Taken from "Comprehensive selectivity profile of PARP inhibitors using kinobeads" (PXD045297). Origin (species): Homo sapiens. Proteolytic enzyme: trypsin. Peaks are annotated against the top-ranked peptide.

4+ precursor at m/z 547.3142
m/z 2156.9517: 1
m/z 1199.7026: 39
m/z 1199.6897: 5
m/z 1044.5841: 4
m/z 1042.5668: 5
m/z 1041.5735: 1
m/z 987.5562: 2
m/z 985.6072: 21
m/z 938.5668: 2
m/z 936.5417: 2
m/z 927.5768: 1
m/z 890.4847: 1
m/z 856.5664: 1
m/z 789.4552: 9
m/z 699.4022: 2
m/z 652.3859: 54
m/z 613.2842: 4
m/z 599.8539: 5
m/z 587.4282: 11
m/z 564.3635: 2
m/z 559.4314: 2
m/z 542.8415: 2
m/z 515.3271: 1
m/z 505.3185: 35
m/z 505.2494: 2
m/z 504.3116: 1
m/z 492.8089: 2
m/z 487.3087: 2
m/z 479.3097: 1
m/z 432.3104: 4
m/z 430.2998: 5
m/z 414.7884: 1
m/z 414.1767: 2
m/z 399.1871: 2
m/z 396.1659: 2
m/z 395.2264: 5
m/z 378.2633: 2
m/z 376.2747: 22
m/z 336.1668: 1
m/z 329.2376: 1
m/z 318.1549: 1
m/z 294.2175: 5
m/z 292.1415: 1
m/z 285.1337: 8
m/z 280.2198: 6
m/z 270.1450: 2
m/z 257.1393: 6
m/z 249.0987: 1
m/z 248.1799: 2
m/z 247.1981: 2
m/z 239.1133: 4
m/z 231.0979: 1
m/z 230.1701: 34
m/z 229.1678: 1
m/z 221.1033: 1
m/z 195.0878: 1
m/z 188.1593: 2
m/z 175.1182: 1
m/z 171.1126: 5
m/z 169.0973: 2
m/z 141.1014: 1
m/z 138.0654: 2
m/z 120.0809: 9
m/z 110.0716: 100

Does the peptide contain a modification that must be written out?
Yes, list a TMT 6/10/11-plex tag on the N-terminus, a TMT 6/10/11-plex tag on K1 and a TMT 6/10/11-plex tag on K13.

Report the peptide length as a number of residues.
Length: 13 residues.

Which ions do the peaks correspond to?
376.2747 (y1 +K[TMT6plex]), 505.3185 (y2 +E), 652.3859 (y3 +F), 395.2264 (y4(2+) +H), 890.4847 (y5 +T), 587.4282 (b1 +[TMT6plex]-K[TMT6plex]), 294.2175 (b1(2+)), 378.2633 (b3(2+) +PA), 856.5664 (b4 +T), 985.6072 (b5 +E), 542.8415 (b6(2+) +V), 1199.7026 (b7 +D), 699.4022 (b9(2+) +PT), 487.3087 (y2-18), 559.4314 (a1), 141.1014 (int(PA-28)), 169.0973 (int(PA)), 221.1033 (int(TH-18)), 231.0979 (int(TE)), 239.1133 (int(TH)), 257.1393 (int(HF-28)), 270.1450 (int(PAT)), 285.1337 (int(HF)), 318.1549 (int(PTH-18)), 336.1668 (int(PTH)), 396.1659 (int(HFE-18)), 399.1871 (int(PATE)), 414.1767 (int(HFE)), 613.2842 (int(PATEVD)), 110.0716 (H immonium), 120.0809 (F immonium), 230.1701 (intact tag)

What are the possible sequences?
#1 [TMT6plex]-K[TMT6plex]PATEVDPTHFEK[TMT6plex]	secure, 99%

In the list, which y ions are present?
y1, y2, y3, y4 and y5.

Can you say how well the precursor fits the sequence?
By calculation the m/z is 547.3161, which means an error of -3.4 ppm.

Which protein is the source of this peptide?
Tyrosine-protein kinase JAK1 (JAK1, P23458), residues 860 to 872.

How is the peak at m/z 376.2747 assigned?
The ion y1 accounts for m/z 376.2747: the last residue (K), charge 1+.